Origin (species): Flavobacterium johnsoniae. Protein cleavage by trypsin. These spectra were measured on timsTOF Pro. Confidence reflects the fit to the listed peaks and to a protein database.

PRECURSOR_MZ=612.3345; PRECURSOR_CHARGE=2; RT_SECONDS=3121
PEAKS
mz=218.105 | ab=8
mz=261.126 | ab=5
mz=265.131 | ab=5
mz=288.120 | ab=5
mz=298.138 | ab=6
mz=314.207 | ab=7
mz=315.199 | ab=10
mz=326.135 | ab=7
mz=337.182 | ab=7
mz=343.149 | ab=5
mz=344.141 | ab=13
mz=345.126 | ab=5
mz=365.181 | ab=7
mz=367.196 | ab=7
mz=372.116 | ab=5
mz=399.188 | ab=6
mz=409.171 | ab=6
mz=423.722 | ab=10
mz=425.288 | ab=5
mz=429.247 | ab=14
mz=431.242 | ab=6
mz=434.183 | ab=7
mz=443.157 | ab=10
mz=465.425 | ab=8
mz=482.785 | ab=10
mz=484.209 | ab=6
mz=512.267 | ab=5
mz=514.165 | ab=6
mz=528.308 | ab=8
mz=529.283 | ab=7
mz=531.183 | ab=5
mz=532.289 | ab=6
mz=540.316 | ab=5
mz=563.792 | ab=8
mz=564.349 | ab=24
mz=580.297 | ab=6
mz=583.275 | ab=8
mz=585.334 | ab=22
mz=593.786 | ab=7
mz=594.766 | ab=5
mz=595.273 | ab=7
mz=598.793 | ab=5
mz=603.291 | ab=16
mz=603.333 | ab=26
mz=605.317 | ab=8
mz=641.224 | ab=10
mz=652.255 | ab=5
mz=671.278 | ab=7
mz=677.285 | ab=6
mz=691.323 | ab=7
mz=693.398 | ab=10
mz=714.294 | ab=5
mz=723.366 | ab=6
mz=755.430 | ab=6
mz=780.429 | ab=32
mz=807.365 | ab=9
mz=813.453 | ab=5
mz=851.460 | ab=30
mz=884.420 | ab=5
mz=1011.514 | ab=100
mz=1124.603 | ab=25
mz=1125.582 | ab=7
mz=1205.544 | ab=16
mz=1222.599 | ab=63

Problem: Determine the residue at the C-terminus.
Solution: Lysine, i.e. K.

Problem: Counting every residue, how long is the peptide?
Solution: Residue count: 12.

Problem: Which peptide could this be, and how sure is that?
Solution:
1) VLTN[-17.0265]DLGVNPAK | strong, 90%

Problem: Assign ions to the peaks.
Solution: {"b3+": 314.207, "y3+": 315.199, "internal N[-17.0265]DL": 326.135, "y4+": 429.247, "y5+": 528.308, "y6+": 585.334, "p-H2O++": 603.333, "y8+": 813.453, "y10+": 1011.514, "y11+": 1124.603}

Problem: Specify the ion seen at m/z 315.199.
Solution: The annotation at m/z 315.199 is y3+, which stands for the last 3 residues (PAK), charge 1+.

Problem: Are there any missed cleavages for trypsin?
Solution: Missed cleavages: none.

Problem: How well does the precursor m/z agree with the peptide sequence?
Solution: Expected m/z 612.3352; deviation -1.1 ppm.

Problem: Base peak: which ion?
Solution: The ion y10+ gives the peak at m/z 1011.514; it corresponds to the last 10 residues (TNDLGVNPAK), charge 1+.